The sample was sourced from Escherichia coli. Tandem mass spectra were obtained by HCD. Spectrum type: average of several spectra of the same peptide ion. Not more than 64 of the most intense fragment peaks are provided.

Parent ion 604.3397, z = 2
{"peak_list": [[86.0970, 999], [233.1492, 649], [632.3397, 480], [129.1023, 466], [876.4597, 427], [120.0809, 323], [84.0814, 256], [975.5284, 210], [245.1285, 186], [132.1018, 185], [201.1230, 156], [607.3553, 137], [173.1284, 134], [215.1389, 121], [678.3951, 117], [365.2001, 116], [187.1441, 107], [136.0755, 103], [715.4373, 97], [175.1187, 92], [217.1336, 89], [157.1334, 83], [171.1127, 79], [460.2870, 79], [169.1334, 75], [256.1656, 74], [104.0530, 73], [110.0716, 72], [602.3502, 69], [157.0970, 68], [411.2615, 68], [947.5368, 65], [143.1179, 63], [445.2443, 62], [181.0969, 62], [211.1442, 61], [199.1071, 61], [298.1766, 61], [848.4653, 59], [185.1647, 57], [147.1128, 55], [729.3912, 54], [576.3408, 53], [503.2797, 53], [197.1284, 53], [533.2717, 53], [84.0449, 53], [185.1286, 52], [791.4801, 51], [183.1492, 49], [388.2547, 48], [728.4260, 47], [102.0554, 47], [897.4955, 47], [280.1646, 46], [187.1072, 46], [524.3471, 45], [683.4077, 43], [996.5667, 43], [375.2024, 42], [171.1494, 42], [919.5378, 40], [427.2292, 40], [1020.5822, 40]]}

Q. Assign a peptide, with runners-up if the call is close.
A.
1. KEGAFVPFVTL (prob. 99%)

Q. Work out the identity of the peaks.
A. E-H2O immonium = 84.0449, K-NH3 immonium = 84.0814, L/I immonium = 86.0970, E immonium = 102.0554, F immonium = 120.0809, y1 = 132.1018, int VP-CO = 169.1334, int VT-CO = 173.1284, int VP = 197.1284, int VT = 201.1230, y2-H2O = 215.1389, int PF-CO = 217.1336, y2 = 233.1492, int PF = 245.1285, b7²⁺ = 365.2001, int GAFV = 375.2024, int PFVT = 445.2443, b5 = 533.2717, y5 = 576.3408, b6 = 632.3397, b7 = 729.3912, a8 = 848.4653, b8 = 876.4597, a9 = 947.5368, b9 = 975.5284

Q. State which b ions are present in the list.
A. b5, b6, b7, b8 and b9.

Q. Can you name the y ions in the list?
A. y1, y2 and y5.

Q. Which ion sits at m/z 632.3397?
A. It is b6 at m/z 632.3397: the first 6 residues (KEGAFV), charge 1+.